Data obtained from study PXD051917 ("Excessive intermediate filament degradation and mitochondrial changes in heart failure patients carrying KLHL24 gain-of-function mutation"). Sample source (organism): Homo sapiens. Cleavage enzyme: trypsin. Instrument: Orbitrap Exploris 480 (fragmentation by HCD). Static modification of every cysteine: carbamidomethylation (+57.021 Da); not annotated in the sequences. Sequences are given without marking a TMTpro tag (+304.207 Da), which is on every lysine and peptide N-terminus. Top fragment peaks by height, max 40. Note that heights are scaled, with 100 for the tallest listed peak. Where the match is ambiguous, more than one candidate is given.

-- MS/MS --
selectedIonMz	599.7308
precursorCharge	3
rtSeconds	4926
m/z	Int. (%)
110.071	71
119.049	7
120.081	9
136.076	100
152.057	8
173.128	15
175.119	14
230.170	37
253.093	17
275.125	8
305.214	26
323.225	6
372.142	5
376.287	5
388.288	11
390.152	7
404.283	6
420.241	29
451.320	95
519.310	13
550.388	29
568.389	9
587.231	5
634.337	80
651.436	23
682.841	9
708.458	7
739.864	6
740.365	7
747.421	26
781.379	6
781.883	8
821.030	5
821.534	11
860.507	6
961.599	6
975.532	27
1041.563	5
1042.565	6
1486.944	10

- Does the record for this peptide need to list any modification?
  Modifications to report: none.

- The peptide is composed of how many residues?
  Number of residues: 9.

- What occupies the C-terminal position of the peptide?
  It is lysine (K).

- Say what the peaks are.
  - 451.320: y1
- 651.436: y3
- 708.458: y4
- 961.599: y7
- 404.283: b1
- 376.287: a1
- 305.214: cleaved tag

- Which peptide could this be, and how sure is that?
  VKGPVGSLK (confidence 0.99)

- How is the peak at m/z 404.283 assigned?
  m/z 404.283 corresponds to b1, i.e. the first residue (V), charge 1+.

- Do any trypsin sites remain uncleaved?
  No cut occurred after K2, so the count is 1.